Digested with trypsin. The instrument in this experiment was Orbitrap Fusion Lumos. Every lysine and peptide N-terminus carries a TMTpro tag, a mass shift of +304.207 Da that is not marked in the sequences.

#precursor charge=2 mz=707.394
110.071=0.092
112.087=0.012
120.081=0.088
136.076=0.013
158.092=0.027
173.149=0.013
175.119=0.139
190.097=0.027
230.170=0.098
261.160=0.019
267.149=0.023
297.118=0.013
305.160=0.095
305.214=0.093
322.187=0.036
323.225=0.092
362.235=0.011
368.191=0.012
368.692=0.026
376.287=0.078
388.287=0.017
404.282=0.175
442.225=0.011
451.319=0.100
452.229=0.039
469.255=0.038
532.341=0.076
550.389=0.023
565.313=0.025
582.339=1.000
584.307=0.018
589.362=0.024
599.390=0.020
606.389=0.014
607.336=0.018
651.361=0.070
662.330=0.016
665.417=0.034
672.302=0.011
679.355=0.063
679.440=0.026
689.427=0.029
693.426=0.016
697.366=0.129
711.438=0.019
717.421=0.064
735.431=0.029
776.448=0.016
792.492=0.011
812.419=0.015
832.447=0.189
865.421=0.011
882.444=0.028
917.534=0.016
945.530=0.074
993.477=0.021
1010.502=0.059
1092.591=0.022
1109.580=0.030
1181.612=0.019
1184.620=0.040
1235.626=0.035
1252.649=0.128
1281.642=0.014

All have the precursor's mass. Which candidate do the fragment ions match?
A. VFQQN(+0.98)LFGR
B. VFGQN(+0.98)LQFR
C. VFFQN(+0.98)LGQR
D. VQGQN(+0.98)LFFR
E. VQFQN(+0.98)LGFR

VQGQN(+0.98)LFFR, option D. For the b and y ions, the match counts are 4 for A, 5 for B, 3 for C, 14 for D and 8 for E.

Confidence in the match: 99%
Peak assignments:
- 175.119: y1
- 322.187: y2
- 469.255: y3
- 582.339: y4
- 697.366: y5
- 882.444: y7
- 1010.502: y8
- 404.282: b1
- 532.341: b2
- 589.362: b3
- 717.421: b4
- 832.447: b5
- 945.530: b6
- 1092.591: b7
- 158.092: y1-NH3
- 305.160: y2-NH3
- 452.229: y3-NH3
- 565.313: y4-NH3
- 865.421: y7-NH3
- 993.477: y8-NH3
- 376.287: a1
- 689.427: a4
- 917.534: a6
- 261.160: internal-LF
- 112.087: immonium R-NH3
- 120.081: immonium F
- 305.214: tag ion